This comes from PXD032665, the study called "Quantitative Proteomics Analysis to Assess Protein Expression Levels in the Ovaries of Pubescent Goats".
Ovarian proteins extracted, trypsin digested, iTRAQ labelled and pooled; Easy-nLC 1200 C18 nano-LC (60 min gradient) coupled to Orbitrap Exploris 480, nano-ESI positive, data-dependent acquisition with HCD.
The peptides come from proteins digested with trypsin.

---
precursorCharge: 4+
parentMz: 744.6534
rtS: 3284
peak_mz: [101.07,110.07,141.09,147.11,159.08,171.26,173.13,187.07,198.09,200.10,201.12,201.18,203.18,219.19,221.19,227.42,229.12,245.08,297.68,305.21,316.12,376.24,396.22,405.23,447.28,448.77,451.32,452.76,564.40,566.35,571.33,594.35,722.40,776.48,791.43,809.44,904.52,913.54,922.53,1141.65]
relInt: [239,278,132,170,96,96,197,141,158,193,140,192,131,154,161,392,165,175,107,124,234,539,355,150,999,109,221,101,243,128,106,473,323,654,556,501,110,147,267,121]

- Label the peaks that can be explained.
  101.07 → imm Q
110.07 → imm H
200.10 → AQ internal
229.12 → LD internal
245.08 → DE internal
376.24 → b1+
447.28 → b2+
451.32 → y1+
564.40 → y2+
566.35 → a3+
571.33 → y7++
594.35 → b3+
722.40 → b4+
776.48 → y4+
791.43 → b5-H2O+
809.44 → b5+
904.52 → b6-H2O+
913.54 → y5+
922.53 → b6+
1141.65 → y7+

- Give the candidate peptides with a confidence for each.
  [iTRAQ8plex]-AAFQSLLDAQADEAVLDHPDLK[iTRAQ8plex]
Confidence in the match: 0.99
Alternatives: n/a

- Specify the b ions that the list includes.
  b1, b2, b3, b4, b5 and b6.

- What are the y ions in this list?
  y1, y2, y4, y5 and y7.

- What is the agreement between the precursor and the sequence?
  Taking 744.6538 as the calculated m/z, the error equals -0.5 ppm.

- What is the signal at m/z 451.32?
  It is y1+ at m/z 451.32: the last residue (K), charge 1+.